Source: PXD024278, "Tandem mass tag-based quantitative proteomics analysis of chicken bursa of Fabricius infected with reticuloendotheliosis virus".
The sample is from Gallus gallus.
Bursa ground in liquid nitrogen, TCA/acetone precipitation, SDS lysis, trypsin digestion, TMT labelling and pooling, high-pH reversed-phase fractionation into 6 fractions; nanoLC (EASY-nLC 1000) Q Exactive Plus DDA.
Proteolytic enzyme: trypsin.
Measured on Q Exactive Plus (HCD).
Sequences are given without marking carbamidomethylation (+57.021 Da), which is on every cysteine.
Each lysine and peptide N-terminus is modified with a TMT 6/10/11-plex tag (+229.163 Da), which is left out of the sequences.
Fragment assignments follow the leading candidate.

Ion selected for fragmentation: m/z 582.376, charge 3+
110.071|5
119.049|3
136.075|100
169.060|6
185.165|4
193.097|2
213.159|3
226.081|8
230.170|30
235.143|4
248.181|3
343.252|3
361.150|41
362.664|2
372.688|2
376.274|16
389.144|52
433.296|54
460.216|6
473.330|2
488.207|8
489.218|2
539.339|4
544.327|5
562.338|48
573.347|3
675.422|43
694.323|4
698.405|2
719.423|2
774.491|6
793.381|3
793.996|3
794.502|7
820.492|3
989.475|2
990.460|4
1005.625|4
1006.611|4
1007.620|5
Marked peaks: 376.274 y1 | 573.347 a3 | 230.170 cleaved tag
What it could be:
#1 EEILLANKK (55%)
Precursor neutral mass: 1744.106 Da